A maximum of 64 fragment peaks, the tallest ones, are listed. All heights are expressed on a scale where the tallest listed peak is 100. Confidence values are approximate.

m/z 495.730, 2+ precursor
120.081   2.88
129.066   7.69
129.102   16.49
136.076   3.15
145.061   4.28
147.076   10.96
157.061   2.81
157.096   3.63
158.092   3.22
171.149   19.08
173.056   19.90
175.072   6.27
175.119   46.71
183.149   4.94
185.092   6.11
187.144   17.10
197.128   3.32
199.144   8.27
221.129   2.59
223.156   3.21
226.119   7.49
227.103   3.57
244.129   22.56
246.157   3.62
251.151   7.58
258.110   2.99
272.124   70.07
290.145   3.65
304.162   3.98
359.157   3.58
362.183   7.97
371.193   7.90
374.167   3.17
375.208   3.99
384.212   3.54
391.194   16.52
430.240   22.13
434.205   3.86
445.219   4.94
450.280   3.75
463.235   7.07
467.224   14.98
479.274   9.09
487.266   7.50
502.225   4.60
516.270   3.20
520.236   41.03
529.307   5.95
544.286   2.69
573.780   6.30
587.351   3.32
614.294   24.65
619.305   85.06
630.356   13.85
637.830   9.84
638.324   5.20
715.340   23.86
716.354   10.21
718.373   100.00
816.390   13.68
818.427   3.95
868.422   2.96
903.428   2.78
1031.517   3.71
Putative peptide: SSTTFYER - secure
Calculated monoisotopic mass: 989.4454 Da; Share of listed intensity explained: 21%; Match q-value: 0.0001; Source protein: Carboxypeptidase B2 (plasma) (cpb2, A0A8C4NRF0); Protein positions: 117-124; Neutral mass: 989.445 Da; Residues the ladder does not order: none
Ion assignments: Imm-F 120.081, Imm-Y 136.076, a2 147.076, b2-H2O 157.061, y1-NH3 158.092, b2 175.072, y1 175.119, b3-H2O 258.110, y2 304.162, b4-H2O 359.157, y3 467.224, y4 614.294, y5 715.340, y6 816.390, y7 903.428
Likely also present: DGVVVETDR (2+, m/z 495.25): b2 173.056, b3 272.124, y2 290.145, b4 371.193, y3 391.194, y4 520.236, y5 619.305, y6 718.373

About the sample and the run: The sample was sourced from Dicentrarchus labrax. Experimental condition: material: blood serum. The proteins were cleaved with trypsin. MS instrument: Orbitrap Exploris 480.